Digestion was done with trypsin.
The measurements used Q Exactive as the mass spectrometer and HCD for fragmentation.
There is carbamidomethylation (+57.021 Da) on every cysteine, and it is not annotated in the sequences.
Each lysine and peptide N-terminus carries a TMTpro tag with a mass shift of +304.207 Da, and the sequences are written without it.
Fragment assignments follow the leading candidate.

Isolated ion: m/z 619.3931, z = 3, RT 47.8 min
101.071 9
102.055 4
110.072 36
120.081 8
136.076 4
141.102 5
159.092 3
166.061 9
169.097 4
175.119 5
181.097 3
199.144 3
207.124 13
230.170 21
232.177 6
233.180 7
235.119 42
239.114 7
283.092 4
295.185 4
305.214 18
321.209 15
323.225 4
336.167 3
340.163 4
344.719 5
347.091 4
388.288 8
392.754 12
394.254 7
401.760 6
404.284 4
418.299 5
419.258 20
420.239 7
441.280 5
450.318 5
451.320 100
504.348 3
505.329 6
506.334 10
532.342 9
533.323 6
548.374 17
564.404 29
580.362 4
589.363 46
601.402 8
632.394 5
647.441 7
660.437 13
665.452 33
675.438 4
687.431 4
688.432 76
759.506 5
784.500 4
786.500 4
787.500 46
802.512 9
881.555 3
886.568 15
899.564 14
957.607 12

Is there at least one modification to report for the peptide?
No, none.

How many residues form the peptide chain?
Length: 12 residues.

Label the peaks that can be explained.
451.320 = y1 +K, 564.404 = y2 +L, 665.452 = y3 +T, 802.512 = y4 +H, 401.760 = y4^2, 899.564 = y5 +P, 419.258 = b1 +N, 532.342 = b2 +L, 589.363 = b3 +G, 688.432 = b4 +V, 787.500 = b5 +V, 886.568 = b6 +V, 957.607 = b7 +A, 647.441 = y3-H2O, 784.500 = y4-H2O, 392.754 = y4-H2O^2, 881.555 = y5-H2O, 441.280 = y5-H2O^2, 504.348 = a2, 660.437 = a4, 759.506 = a5, 141.102 = int AP-CO, 169.097 = int AP, 199.144 = int VV, 207.124 = int PH-CO, 235.119 = int PH, 239.114 = int HT, 336.167 = int PHT, 110.072 = H immonium, 305.214 = cleaved tag

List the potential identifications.
NLGVVVAPHTLK [secure, 99%]

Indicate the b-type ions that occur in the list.
b1, b2, b3, b4, b5, b6 and b7.

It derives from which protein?
Large ribosomal subunit protein bL9m (MRPL9, Q9BYD2), residues 196 to 207.